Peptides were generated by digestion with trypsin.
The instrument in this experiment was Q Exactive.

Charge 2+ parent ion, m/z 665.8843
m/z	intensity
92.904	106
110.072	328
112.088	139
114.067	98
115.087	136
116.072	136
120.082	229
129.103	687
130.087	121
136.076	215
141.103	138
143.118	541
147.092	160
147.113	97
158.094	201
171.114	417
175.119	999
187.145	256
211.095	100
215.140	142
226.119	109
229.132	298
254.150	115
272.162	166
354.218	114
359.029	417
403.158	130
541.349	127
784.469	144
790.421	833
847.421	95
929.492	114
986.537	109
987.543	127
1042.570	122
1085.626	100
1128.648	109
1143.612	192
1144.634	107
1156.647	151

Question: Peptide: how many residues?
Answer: It contains 12 residues.

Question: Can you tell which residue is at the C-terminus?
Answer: Residue: arginine (R).

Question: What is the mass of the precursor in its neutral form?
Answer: 1329.754 Da; that is (m/z − 1.00728) times 2.

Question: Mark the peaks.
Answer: y1 +R 175.119 | y7 790.421 | b2 +AV 171.114 | b3 +T 272.162 | b5 +LR 541.349 | b9 986.537 | b10 +V 1085.626 | b11 +A 1156.647 | y1-NH3 158.094 | y2-NH3 229.132 | y8-NH3 929.492 | y9-NH3 1042.570 | y10-NH3 1143.612 | b3-H2O 254.150 | a2 143.118 | TL-CO internal 187.145 | TL internal 215.140 | immonium R-NH3 112.088 | immonium Y 136.076 | b9 M+1 987.543

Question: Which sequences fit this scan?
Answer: AVTLRPNYAVAR (99%)

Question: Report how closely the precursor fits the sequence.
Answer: By calculation the m/z is 665.8831, which means an error of +1.7 ppm.

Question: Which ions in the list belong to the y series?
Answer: y1 and y7.

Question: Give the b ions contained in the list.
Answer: b2, b3, b5, b9, b10 and b11.

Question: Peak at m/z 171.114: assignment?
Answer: The ion b2 gives the peak at m/z 171.114; it corresponds to the first 2 residues (AV), charge 1+.